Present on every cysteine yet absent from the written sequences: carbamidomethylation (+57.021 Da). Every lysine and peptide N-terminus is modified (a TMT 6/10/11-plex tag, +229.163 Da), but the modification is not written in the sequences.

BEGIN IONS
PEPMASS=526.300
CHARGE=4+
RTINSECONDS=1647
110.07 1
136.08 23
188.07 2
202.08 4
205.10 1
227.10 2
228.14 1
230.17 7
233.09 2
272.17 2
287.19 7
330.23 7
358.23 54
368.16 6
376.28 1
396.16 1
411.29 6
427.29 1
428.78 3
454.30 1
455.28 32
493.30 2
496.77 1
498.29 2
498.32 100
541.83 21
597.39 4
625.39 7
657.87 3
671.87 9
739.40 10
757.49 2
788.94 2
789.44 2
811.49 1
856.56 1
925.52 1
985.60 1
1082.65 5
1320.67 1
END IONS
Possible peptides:
1) GAPAVYS[-18.0106]YPEVQKPR | 90%
Mods: dehydration on S7 | Chemical formula: C92[13C]8H154N22[15N]2O25 | Intensity explained: 60% | Cleavages seen: 11 of 14 | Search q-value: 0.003 | Stretches of unproven order: S7-Y8, Q12-K13, P14-R15
Marked peaks: 136.08 (imm(Y)); 205.10 (YS[-18.0106]-CO internal); 227.10 (PE internal); 230.17 (intact tag); 233.09 (YS[-18.0106] internal); 272.17 (y2+); 287.19 (b1+); 330.23 (a2+); 358.23 (b2+); 396.16 (YS[-18.0106]Y internal); 427.29 (a3+); 428.78 (y5++); 455.28 (b3+); 493.30 (y6++); 541.83 (y7++); 597.39 (a5+); 625.39 (b5+); 657.87 (y9++); 739.40 (y10++); 757.49 (y4+); 788.94 (y11++); 789.44 (y11++ 13C); 811.49 (PEVQK internal); 856.56 (y5+); 985.60 (y6+); 1082.65 (y7+)

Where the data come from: organism=Chryseobacterium sp. P567. The sample: strain: WX1; material: cells; time: 24 h; medium: doxycycline degradation medium. The digestion used trypsin. MS instrument: Orbitrap Exploris 480 | fragmentation: HCD.